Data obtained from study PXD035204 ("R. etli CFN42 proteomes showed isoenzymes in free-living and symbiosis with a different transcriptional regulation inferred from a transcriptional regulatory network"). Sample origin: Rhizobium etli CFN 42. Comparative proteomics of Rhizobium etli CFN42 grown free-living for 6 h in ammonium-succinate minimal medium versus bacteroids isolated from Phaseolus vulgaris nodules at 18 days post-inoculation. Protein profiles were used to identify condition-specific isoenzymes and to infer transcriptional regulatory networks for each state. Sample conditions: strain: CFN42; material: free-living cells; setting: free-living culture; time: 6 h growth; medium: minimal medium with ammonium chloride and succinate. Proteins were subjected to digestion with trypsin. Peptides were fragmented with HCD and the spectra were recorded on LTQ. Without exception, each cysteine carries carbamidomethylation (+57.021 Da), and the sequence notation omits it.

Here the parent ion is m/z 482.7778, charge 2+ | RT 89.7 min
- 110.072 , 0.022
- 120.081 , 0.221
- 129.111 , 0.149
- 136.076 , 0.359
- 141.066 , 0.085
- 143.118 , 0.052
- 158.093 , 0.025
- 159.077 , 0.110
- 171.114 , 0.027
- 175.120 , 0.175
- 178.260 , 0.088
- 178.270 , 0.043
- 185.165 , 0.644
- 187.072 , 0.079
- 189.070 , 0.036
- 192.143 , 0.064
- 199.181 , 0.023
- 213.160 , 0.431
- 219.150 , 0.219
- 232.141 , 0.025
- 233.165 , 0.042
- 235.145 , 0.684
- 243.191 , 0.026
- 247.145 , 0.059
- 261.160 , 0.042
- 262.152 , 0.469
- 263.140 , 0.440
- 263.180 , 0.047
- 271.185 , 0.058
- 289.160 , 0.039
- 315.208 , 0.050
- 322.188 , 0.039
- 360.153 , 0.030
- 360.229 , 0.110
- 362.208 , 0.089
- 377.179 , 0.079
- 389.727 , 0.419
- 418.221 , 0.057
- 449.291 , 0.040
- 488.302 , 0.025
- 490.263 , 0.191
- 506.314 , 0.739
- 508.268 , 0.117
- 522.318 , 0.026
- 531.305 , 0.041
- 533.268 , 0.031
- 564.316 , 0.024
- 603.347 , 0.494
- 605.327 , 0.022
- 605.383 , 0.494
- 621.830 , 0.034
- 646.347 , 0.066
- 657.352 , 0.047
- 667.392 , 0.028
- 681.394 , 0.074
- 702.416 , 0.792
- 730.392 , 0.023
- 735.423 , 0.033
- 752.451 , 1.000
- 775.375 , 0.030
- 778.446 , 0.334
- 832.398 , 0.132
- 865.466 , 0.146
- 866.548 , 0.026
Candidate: VYVLIDSR (very high, 99%)
Elemental formula: C44H73N11O13; Calculated monoisotopic mass: 963.5389 Da; Mass error: +2.2 ppm; Matched intensity: 36%; Bond coverage: 6 of 7; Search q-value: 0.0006; Protein match: Probable GTP-binding protein EngB (engB, Q2KD28); Position in protein: 125-132; Species: Rhizobium etli; Observed mass: 963.541 Da
Marked peaks:
| m/z | ion |
|---|---|
| 136.076 | immonium Y |
| 158.093 | y1-NH3 |
| 175.120 | y1 |
| 235.145 | a2 |
| 262.152 | y2 |
| 263.140 | b2 |
| 360.153 | y3-NH3 |
| 362.208 | b3 |
| 377.179 | y3 |
| 490.263 | y4 |
| 603.347 | y5 |
| 702.416 | y6 |